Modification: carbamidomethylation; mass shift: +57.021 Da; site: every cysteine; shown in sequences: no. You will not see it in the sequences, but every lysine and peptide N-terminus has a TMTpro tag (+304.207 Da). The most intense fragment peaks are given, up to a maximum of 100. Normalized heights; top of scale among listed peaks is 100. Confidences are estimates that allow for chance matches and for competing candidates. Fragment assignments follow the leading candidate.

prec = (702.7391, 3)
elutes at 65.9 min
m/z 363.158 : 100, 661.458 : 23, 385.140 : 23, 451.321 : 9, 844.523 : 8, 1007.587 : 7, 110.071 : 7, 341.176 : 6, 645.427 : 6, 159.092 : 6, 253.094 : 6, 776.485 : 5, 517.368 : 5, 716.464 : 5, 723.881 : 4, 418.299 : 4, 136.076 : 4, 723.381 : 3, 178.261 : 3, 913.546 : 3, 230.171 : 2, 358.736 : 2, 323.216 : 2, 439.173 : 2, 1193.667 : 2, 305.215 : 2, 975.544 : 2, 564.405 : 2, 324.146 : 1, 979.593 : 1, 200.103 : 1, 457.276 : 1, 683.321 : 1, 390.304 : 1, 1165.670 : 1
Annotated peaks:
451.321	y1+
564.405	y2+
661.458	y3+
776.485	y4+
913.546	y5+
457.276	y5++
418.299	b1+
517.368	b2+
645.427	b3+
716.464	b4+
844.523	b5+
1007.587	b6+
1193.667	b7+
723.381	b9++
390.304	a1+
979.593	a6+
1165.670	a7+
439.173	int(WHD)
110.071	imm(H)
136.076	imm(Y)
159.092	imm(W)
305.215	intact tag
723.881	b9++ isotope
Ranked matches:
- LVQAQYWHDPIK: firm
Formula: C87[13C]14H154N20[15N]4O24
Theoretical neutral mass: 2105.1919 Da
Mass error: +1.7 ppm
Matched intensity: 42%
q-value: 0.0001
Taxon: Mus musculus
Observed mass: 2105.195 Da

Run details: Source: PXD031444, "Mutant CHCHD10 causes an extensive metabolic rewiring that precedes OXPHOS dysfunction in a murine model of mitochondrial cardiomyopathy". Sample from Mus musculus. Sample conditions: material: heart. Protein digestion was performed with trypsin. The instrument was Orbitrap Fusion Lumos, and the fragmentation method was HCD.